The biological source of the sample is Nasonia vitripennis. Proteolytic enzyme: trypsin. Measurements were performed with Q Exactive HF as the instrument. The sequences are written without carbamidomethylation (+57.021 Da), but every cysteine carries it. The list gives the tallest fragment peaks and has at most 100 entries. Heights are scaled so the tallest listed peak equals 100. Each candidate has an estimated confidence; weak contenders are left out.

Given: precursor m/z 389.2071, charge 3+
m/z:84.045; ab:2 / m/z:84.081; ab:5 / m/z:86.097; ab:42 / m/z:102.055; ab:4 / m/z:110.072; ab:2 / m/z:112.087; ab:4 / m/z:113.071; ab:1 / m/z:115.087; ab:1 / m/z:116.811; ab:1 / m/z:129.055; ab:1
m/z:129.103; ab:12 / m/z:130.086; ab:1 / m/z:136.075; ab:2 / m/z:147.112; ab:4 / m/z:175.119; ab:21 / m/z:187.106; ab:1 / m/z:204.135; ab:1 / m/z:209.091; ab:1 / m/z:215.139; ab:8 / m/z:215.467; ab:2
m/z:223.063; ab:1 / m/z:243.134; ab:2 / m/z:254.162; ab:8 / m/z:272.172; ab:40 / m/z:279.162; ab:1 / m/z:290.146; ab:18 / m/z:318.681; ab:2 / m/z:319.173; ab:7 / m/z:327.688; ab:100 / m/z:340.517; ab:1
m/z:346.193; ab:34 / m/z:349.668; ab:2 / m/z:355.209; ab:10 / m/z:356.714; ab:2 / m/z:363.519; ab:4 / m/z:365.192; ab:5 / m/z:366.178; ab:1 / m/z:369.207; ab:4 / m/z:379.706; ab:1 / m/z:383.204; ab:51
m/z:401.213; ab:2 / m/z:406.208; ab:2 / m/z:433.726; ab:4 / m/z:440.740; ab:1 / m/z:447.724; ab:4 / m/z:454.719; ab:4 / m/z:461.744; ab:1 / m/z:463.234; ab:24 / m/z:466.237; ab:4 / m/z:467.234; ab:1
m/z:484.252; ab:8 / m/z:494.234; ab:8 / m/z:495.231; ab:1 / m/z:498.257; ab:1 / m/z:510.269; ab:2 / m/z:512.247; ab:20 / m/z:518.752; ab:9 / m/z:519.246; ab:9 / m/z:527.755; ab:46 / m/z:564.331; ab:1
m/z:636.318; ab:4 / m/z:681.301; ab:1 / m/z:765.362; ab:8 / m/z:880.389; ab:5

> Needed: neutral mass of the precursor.
Applying (m/z − 1.00728) × 3 yields 1164.599 Da.

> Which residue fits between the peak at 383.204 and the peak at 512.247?
For a gap of 129.043, the match is glutamate (E), with residue mass 129.043.

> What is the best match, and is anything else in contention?
1. EPREPREPR | confident

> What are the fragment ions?
immonium E-H2O = 84.045; a1 = 102.055; immonium R-NH3 = 112.087; y1 = 175.119; b2-H2O = 209.091; y2-H2O = 254.162; y2 = 272.172; y4^2 = 279.162; y5-H2O^2 = 318.681; y5-NH3^2 = 319.173; y5^2 = 327.688; y8^3 = 346.193; a3 = 355.209; b3-H2O = 365.192; b3-NH3 = 366.178; b3 = 383.204; y3 = 401.213; b7^2 = 447.724; y7-NH3^2 = 461.744; a4 = 484.252; b4-H2O = 494.234; y8-NH3^2 = 510.269; b4 = 512.247